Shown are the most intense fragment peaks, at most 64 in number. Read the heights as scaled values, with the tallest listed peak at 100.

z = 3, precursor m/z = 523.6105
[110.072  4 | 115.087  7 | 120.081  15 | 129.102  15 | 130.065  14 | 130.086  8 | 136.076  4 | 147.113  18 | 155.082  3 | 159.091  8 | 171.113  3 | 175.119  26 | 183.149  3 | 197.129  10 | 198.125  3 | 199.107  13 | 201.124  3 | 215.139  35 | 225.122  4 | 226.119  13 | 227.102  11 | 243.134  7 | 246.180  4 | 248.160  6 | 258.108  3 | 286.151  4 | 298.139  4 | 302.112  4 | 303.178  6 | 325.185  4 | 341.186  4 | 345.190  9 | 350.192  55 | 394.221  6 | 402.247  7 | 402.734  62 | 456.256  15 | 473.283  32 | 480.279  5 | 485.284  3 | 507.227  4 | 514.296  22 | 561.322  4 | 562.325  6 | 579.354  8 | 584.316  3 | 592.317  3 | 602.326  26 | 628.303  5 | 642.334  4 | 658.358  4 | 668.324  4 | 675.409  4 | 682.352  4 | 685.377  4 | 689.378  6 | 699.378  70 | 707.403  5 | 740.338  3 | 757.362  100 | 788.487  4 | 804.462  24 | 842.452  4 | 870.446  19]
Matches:
- RLGEWDLPEAVQR (99%)
PTMs: none
Elemental formula: C69H109N21O21
Precursor mass error: -0.6 ppm
Matched intensity: 53%
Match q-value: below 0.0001
Protein: Threonine--tRNA ligase, mitochondrial (TARS2, Q9BW92)
Precursor neutral mass: 1567.810 Da
Annotation:
[110.072  4 <n/a> | 115.087  7 <n/a> | 120.081  15 <n/a> | 129.102  15 <n/a> | 130.065  14 <n/a> | 130.086  8 <n/a> | 136.076  4 <n/a> | 147.113  18 <n/a> | 155.082  3 <n/a> | 159.091  8 <Imm-W> | 171.113  3 <int LG> | 175.119  26 <y1> | 183.149  3 <n/a> | 197.129  10 <n/a> | 198.125  3 <n/a> | 199.107  13 <int PE-CO> | 201.124  3 <n/a> | 215.139  35 <n/a> | 225.122  4 <n/a> | 226.119  13 <n/a> | 227.102  11 <int PE> | 243.134  7 <n/a> | 246.180  4 <n/a> | 248.160  6 <n/a> | 258.108  3 <n/a> | 286.151  4 <y2-NH3> | 298.139  4 <int PEA> | 302.112  4 <int WD> | 303.178  6 <y2> | 325.185  4 <n/a> | 341.186  4 <y6-H2O 2+> | 345.190  9 <n/a> | 350.192  55 <y6 2+> | 394.221  6 <n/a> | 402.247  7 <y3> | 402.734  62 <n/a> | 456.256  15 <b4> | 473.283  32 <y4> | 480.279  5 <n/a> | 485.284  3 <n/a> | 507.227  4 <n/a> | 514.296  22 <n/a> | 561.322  4 <n/a> | 562.325  6 <n/a> | 579.354  8 <n/a> | 584.316  3 <y5-H2O> | 592.317  3 <n/a> | 602.326  26 <y5> | 628.303  5 <n/a> | 642.334  4 <b5> | 658.358  4 <n/a> | 668.324  4 <n/a> | 675.409  4 <n/a> | 682.352  4 <y6-NH3> | 685.377  4 <n/a> | 689.378  6 <n/a> | 699.378  70 <y6> | 707.403  5 <n/a> | 740.338  3 <b6-NH3> | 757.362  100 <b6> | 788.487  4 <n/a> | 804.462  24 <n/a> | 842.452  4 <a7> | 870.446  19 <b7>]

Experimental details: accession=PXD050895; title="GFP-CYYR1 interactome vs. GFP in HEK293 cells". The sample was taken from Homo sapiens. Sample details: strain: HEK293; material: cell lysate; extract: GFP-Trap affinity pull-down. Proteolytic enzyme: trypsin. The fragmentation method was HCD, and the measurements were made on Q Exactive HF-X.